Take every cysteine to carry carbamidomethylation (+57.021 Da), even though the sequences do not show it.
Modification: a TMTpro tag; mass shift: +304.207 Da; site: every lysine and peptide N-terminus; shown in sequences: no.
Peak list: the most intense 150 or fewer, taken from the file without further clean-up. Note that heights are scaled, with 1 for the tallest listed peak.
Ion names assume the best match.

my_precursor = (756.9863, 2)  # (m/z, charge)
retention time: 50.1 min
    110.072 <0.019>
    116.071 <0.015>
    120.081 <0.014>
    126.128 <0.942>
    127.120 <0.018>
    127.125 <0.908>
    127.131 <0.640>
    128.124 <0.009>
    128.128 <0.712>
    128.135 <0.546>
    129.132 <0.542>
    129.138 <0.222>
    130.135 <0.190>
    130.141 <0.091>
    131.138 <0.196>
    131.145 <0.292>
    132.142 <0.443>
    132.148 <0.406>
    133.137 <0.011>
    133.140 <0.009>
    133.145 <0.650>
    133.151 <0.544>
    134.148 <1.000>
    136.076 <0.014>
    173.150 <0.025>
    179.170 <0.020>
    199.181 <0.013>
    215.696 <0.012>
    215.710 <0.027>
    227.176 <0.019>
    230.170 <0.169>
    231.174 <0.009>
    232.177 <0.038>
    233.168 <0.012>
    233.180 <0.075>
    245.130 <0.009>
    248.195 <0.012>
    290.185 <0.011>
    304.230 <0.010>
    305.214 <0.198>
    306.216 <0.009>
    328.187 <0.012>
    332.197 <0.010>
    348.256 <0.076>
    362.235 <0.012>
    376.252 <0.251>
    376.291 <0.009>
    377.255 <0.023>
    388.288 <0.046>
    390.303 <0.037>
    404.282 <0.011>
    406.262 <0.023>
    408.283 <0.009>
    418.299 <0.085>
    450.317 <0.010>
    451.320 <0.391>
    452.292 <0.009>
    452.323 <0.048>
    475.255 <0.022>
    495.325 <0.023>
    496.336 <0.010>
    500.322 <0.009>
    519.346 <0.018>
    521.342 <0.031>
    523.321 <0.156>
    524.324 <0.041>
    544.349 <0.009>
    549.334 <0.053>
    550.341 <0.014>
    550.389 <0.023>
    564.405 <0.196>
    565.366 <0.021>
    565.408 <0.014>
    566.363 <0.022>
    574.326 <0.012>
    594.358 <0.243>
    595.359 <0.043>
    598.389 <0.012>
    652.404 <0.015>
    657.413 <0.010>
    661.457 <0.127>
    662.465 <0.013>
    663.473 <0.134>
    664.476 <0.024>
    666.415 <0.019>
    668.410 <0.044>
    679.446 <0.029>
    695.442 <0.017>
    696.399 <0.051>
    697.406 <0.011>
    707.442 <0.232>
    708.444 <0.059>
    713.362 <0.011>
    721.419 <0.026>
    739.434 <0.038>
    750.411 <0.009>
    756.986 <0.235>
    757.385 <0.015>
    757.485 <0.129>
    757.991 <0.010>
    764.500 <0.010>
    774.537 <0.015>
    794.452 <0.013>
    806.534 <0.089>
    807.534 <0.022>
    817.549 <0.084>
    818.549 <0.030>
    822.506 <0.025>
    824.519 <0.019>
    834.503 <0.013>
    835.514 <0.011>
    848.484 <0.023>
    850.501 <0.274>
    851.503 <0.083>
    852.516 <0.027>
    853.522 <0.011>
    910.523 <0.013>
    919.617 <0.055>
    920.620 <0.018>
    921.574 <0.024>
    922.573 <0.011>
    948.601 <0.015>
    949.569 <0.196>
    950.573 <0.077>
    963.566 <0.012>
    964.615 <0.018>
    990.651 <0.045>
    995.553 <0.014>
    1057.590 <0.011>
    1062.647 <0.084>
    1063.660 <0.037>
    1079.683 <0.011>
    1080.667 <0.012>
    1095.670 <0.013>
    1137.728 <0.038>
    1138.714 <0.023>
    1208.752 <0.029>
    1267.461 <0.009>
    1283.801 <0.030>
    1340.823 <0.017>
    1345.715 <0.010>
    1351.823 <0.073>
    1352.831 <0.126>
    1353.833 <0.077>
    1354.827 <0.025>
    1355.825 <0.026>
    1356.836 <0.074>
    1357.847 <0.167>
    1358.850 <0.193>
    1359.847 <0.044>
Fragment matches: 451.320 y1 +K, 564.405 y2 +L, 661.457 y3 +P, 774.537 y4 +L, 948.601 y6 +SS, 1095.670 y7 +F, 418.299 b1 +I, 565.366 b2 +F, 652.404 b3 +S, 739.434 b4 +S, 949.569 b6 +LP, 1062.647 b7 +L, 721.419 b4-H2O, 834.503 b5-H2O, 390.303 a1, 921.574 a6, 756.986 precursor++, 120.081 F immonium, 305.214 tag ion, 126.128 tag reporter, 127.120 tag reporter, 127.125 tag reporter, 127.131 tag reporter, 128.124 tag reporter, 128.128 tag reporter, 128.135 tag reporter, 129.132 tag reporter, 129.138 tag reporter, 130.135 tag reporter, 130.141 tag reporter, 131.138 tag reporter, 131.145 tag reporter, 132.142 tag reporter, 132.148 tag reporter, 133.137 tag reporter, 133.140 tag reporter, 133.145 tag reporter, 133.151 tag reporter, 134.148 tag reporter, 306.216 tag ion iso1, 452.323 y1 iso1, 565.408 y2 iso1, 662.465 y3 iso1, 757.485 precursor++ iso1, 757.991 precursor++ iso2, 922.573 a6 iso1, 950.573 b6 iso1, 1063.660 b7 iso1
Match: IFSSLPLK (high, 98%)
Theoretical neutral mass: 1511.9572 Da; Mass error: +0.5 ppm; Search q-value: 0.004; From protein: Retroelement silencing factor 1 (RESF1, Q9HCM1); Protein positions: 912-919; Order taken from the database: none

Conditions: Sample from Homo sapiens. Conditions of this sample: material: cells; health: childhood B cell precursor acute lymphoblastic leukemia; extract: soluble protein after heat treatment; fraction: 56. The peptides come from proteins digested with trypsin. Acquired on Q Exactive HF with HCD.